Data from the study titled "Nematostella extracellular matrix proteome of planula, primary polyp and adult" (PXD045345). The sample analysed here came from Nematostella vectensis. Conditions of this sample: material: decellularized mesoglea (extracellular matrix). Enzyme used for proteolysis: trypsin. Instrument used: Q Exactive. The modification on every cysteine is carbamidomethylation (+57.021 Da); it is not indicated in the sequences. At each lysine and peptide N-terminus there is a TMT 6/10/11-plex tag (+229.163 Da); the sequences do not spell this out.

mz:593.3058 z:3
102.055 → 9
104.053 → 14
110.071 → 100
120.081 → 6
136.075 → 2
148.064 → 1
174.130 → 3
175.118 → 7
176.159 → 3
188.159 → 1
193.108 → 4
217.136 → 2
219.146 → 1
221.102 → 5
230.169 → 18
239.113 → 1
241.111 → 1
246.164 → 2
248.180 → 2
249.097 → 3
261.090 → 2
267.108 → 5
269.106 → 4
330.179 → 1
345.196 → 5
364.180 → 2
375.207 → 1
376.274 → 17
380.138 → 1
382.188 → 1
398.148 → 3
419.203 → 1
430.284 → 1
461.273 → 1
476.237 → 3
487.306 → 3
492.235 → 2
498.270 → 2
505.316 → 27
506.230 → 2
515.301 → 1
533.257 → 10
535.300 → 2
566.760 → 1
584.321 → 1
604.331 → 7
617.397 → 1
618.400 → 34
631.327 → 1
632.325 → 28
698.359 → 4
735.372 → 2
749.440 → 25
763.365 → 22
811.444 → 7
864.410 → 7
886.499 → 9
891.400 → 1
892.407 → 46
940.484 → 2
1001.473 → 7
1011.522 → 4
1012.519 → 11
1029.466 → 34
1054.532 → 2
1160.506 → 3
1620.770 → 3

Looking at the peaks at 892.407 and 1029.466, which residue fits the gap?
The gap comes to 137.059. The residue that fits is histidine (H), residue mass 137.059.

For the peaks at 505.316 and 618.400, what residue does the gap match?
That is a gap of 113.084, so it matches leucine or isoleucine (L/I) (residue mass 113.084).

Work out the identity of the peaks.
y1 +K	376.274
y2 +E	505.316
y3 +I	618.400
y4 +M	749.440
y5 +H	886.499
b1 +D	345.196
b2 +M	476.237
b3 +G	533.257
b4 +V	632.325
b5 +M	763.365
b6 +E	892.407
b7 +H	1029.466
b8 +M	1160.506
y2-H2O	487.306
b7-H2O²⁺	506.230
a4	604.331
a5	735.372
a6	864.410
a7	1001.473
int EH-CO	239.113
int HM-CO	241.111
int EH-H2O	249.097
int ME	261.090
int EH	267.108
int HM	269.106
int MEH-H2O	380.138
int HMI	382.188
int MEH	398.148
Imm-E	102.055
Imm-M	104.053
Imm-H	110.071
cleaved tag	230.169

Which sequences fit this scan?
{"DMGVMEHMIEK": "near certain"}

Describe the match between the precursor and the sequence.
Error -1.3 ppm vs. calculated m/z 593.3066.

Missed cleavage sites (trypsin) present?
The peptide contains none.

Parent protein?
NAD(P)-binding domain-containing protein (NEMVEDRAFT_v1g217783, A7SUR8), residues 144 to 154.